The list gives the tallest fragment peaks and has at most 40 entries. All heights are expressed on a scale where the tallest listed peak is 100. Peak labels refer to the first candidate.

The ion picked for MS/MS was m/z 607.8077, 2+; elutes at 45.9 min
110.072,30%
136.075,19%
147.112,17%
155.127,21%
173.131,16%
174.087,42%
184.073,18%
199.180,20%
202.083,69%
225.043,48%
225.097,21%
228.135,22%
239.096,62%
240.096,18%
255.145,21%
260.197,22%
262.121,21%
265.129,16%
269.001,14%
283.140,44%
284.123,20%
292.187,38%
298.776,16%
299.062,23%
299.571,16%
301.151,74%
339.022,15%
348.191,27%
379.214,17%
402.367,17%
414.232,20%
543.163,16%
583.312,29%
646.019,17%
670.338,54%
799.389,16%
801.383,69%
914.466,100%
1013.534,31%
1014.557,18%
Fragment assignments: 110.072 -> immonium H, 155.127 -> y1, 174.087 -> a2, 184.073 -> b2-H2O, 202.083 -> b2, 225.097 -> int SH, 283.140 -> b3-H2O, 284.123 -> b3-NH3, 292.187 -> y2, 301.151 -> b3, 379.214 -> y3, 414.232 -> b4, 583.312 -> y5, 670.338 -> y6, 801.383 -> y7, 914.466 -> y8, 1013.534 -> y9
Sequence: NSVLMSGFSHK[+8.0142]
Probability correct: 99%
Modifications: a heavy SILAC label on K11 | Theoretical neutral mass: 1213.6005 Da | Mass error: +0.3 ppm | Share of listed intensity explained: 58% | Source protein: AMP deaminase 2 (AMPD2, Q01433) | Protein positions: 746-756 | Organism: Homo sapiens | Observed mass: 1213.601 Da | Residues whose order the peaks leave open: N1-S2, G7-F8

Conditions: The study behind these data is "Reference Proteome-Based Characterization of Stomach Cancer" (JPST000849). The material is from Homo sapiens. The sample: strain: SNU-1; material: cells; health: stomach cancer; fraction: fraction 7. The protein sample was treated with trypsin for digestion. Mass spectrometer Q Exactive, fragmentation HCD.